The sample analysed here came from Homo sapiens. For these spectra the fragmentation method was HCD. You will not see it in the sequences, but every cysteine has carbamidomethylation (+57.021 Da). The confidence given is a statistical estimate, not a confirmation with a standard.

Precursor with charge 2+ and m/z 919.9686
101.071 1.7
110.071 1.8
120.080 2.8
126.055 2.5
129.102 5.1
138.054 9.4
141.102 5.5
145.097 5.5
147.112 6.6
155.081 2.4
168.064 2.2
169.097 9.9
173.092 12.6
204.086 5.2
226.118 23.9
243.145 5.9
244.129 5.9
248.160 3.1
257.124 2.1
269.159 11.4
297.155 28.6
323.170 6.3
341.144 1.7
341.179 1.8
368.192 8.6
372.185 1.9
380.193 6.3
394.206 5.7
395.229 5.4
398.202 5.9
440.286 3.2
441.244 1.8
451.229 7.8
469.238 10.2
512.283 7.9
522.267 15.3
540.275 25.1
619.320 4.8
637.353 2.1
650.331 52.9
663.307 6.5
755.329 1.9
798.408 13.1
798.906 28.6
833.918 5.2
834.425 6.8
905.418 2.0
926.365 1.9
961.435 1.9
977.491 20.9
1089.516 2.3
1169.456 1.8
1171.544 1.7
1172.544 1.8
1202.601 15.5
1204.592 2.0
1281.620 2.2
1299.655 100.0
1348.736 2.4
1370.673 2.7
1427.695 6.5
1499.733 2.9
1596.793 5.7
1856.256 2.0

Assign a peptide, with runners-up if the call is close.
  TAAPAGAPPQPQDLEFTK | 0.99

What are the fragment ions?
147.112 = y1 | 248.160 = y2 | 395.229 = y3 | 637.353 = y5 | 977.491 = y8 | 1299.655 = y11 | 650.331 = y11 2+ | 1370.673 = y12 | 1427.695 = y13 | 798.408 = y15 2+ | 833.918 = y16 2+ | 173.092 = b2 | 244.129 = b3 | 341.179 = b4 | 469.238 = b6 | 540.275 = b7 | 129.102 = y1-H2O | 155.081 = b2-H2O | 226.118 = b3-H2O | 323.170 = b4-H2O | 394.206 = b5-H2O | 451.229 = b6-H2O | 522.267 = b7-H2O | 619.320 = b8-H2O | 145.097 = a2 | 441.244 = a6 | 512.283 = a7 | 141.102 = internal AP-CO | 169.097 = internal AP | 297.155 = internal APAG | 341.144 = internal PQD | 663.307 = internal PPQPQD | 101.071 = immonium Q | 120.080 = immonium F | 834.425 = y16 2+ isotope

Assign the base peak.
The peak at m/z 1299.655 is assigned to y11, which represents the last 11 residues (PPQPQDLEFTK), charge 1+.

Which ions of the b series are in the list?
b2, b3, b4, b6 and b7.